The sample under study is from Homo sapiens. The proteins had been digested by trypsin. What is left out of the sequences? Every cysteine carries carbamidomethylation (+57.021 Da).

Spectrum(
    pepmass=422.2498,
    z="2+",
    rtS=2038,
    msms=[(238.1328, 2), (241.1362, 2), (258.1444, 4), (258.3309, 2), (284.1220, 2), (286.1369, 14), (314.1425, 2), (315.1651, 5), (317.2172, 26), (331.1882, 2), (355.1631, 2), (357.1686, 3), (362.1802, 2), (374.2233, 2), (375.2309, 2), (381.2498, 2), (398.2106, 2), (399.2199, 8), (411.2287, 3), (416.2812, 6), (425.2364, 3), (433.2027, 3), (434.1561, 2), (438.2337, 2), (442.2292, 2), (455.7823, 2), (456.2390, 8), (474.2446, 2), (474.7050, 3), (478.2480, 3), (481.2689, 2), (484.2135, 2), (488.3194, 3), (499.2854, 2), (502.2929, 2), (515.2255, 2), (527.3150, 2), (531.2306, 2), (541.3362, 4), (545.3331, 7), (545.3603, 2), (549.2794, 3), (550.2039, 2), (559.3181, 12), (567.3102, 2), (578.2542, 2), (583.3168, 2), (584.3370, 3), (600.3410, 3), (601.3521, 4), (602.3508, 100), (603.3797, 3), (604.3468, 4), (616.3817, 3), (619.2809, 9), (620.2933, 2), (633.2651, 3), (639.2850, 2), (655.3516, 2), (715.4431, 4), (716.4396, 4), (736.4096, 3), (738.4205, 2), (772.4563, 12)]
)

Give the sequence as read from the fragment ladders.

The precursor sits at m/z 422.2498 with charge 2+, so the neutral mass is 842.485 Da.

y ladder as read from the C-terminus, with water plus a proton (19.018) as the base:
y(n) 317.2172: +298.1994 = an unresolved gap
y(n) 416.2812: +99.0640 = V
y(n) 545.3331: +129.0519 = E
y(n) 602.3508: +57.0177 = G
y(n) 715.4431: +113.0923 = L/I
y(n) 772.4563: +57.0132 = G
Spacing between the final y ion and MH+: 71.04 = A

These steps get as far as AGLGEV<298.1994>, leaving the gaps open. L is written for L/I.

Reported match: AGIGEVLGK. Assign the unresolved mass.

298.1994 = LGK (calculated 298.200)
The peptide's calculated mass is 842.486 Da.

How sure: near certain
Annotation: [(317.2172, "y3 +LGK"), (416.2812, "y4 +V"), (545.3331, "y5 +E"), (602.3508, "y6 +G"), (715.4431, "y7 +I"), (772.4563, "y8 +G"), (527.3150, "y5-H2O"), (584.3370, "y6-H2O")]